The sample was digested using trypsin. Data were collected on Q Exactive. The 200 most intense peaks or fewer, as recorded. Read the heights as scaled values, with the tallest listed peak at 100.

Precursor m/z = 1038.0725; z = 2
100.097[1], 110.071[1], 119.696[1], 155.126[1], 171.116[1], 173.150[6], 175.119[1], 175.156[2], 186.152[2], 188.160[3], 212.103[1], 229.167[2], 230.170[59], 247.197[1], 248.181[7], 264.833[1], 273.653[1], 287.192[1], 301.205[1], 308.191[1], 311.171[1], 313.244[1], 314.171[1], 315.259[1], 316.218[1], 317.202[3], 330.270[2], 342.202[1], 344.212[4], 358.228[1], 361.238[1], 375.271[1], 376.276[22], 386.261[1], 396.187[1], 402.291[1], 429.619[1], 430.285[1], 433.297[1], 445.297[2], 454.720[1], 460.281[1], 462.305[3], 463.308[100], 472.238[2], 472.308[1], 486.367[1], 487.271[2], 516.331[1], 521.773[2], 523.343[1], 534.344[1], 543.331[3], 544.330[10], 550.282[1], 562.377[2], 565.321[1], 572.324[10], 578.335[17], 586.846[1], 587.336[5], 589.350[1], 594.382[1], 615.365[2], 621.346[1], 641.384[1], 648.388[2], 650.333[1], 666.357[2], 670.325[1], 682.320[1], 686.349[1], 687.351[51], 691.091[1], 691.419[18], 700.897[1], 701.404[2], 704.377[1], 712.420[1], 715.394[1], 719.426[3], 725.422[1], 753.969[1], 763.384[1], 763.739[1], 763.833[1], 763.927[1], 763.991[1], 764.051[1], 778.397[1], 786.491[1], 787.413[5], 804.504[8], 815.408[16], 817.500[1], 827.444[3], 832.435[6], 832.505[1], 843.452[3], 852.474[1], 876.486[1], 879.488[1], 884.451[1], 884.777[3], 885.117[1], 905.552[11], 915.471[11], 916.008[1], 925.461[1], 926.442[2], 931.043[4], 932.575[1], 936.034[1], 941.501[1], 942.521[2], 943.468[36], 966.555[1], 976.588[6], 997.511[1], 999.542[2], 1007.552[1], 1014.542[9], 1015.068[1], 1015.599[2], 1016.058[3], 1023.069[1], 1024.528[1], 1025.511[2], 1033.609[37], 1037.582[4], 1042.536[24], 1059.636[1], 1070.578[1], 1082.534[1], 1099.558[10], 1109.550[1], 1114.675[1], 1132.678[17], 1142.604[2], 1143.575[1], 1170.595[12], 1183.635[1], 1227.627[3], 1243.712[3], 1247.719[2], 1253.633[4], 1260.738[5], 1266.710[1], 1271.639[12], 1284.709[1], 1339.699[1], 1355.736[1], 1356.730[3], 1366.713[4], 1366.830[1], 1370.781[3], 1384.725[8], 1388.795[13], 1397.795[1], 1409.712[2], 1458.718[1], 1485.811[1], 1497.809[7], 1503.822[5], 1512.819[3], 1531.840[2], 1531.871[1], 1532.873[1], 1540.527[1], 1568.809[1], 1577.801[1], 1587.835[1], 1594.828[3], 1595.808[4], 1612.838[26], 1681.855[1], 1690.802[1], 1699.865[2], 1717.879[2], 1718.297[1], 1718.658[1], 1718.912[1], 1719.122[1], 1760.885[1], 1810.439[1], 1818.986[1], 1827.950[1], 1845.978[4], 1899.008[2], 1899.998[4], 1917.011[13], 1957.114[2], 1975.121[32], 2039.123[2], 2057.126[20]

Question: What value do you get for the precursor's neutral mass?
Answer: 2074.130 Da, the result of (m/z minus 1.00728) times 2.

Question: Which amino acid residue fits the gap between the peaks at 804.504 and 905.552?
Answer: It works out to 101.048, which fits threonine (T) (residue mass 101.048).

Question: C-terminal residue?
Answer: Lysine (K).

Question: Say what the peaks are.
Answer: 376.28 is y1+, 463.31 is y2+, 578.34 is y3+, 691.42 is y4+, 804.50 is y5+, 905.55 is y6+, 976.59 is y7+, 1033.61 is y8+, 1132.68 is y9+, 1260.74 is y10+, 1388.80 is y11+, 1503.82 is y12+, 344.21 is b1+, 572.32 is b2+, 687.35 is b3+, 815.41 is b4+, 943.47 is b5+, 1042.54 is b6+, 1099.56 is b7+, 550.28 is b7++, 1170.60 is b8+, 1271.64 is b9+, 1384.73 is b10+, 1497.81 is b11+, 1612.84 is b12+, 1699.87 is b13+, 445.30 is y2-H2O+, 786.49 is y5-H2O+, 1015.60 is y8-H2O+, 1114.68 is y9-H2O+, 1243.71 is y10-NH3+, 1370.78 is y11-H2O+, 1485.81 is y12-H2O+, 670.33 is b3-NH3+, 925.46 is b5-H2O+, 926.44 is b5-NH3+, 1024.53 is b6-H2O+, 1025.51 is b6-NH3+, 1082.53 is b7-NH3+, 1253.63 is b9-H2O+, 1366.71 is b10-H2O+, 1594.83 is b12-H2O+, 1595.81 is b12-NH3+, 1681.86 is b13-H2O+, 316.22 is a1+, 544.33 is a2+, 787.41 is a4+, 915.47 is a5+, 1014.54 is a6+, 1142.60 is a8+, 1356.73 is a10+, 342.20 is int. ILD, 230.17 is cleaved tag

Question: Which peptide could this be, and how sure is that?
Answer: [TMT6plex]-NK[Succinyl]DQQVGATILDSK[TMT6plex] (prob. 90%)

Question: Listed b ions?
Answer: b1, b2, b3, b4, b5, b6, b7, b8, b9, b10, b11, b12 and b13.